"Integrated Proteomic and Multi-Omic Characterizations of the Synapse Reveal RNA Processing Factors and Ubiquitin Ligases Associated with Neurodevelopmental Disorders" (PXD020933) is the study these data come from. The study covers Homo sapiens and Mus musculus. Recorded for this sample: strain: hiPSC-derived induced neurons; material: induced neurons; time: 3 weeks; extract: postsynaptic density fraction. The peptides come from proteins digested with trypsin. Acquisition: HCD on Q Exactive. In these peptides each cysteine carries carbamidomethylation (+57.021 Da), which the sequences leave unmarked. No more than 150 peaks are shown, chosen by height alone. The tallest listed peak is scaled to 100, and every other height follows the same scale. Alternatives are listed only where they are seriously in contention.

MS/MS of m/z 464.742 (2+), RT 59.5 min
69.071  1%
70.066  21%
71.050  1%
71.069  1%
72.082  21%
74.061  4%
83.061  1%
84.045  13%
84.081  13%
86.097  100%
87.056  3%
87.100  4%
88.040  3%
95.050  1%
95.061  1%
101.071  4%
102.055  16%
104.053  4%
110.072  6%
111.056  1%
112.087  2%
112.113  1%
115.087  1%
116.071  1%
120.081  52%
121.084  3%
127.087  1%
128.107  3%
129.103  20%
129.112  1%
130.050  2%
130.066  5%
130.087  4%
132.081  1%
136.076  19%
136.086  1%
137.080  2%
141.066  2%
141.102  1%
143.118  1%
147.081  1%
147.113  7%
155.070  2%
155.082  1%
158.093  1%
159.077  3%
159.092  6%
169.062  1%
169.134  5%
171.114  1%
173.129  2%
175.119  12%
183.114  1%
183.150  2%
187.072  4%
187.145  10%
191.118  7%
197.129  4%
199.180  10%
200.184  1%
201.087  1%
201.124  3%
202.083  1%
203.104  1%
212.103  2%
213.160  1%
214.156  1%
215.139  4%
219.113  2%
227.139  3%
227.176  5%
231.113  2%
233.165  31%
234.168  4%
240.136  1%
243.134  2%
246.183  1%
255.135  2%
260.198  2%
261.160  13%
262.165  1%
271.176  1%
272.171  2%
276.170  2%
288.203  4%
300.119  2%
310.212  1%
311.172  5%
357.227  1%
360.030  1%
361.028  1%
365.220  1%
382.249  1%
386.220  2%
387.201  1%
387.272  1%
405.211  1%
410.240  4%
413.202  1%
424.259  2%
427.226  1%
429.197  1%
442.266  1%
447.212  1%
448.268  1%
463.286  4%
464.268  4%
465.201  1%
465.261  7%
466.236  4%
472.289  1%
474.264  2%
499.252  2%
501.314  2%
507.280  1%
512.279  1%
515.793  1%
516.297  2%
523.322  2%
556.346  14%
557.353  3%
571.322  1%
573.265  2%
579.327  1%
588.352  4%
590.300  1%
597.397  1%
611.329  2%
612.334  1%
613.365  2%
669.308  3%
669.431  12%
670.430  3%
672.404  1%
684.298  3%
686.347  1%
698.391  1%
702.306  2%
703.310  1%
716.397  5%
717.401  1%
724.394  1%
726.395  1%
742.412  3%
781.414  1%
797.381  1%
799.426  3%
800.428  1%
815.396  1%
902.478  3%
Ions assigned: 70.066 (Imm-P), 71.069 (Imm-P iso1), 84.045 (Imm-E-H2O), 86.097 (Imm-L/I), 87.100 (Imm-L/I iso1), 88.040 (Imm-D), 102.055 (a1), 112.087 (Imm-R-NH3), 129.112 (Imm-R), 158.093 (y1-NH3), 175.119 (y1), 215.139 (a2), 243.134 (b2), 271.176 (y2-NH3), 288.203 (y2), 474.264 (y4), 571.322 (y5), 669.308 (y6-NH3), 686.347 (y6), 781.414 (y7-H2O), 799.426 (y7), 800.428 (y7 iso1)
Top candidate: ELDPEGLR (confident)
Modified residues: none; Elemental formula: C39H65N11O15; Monoisotopic mass: 927.4662 Da; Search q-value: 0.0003; From protein: Protein OS-9 (Os9, Q8K2C7); Protein's organism: Mus musculus; Residues whose order the peaks leave open: E5-G6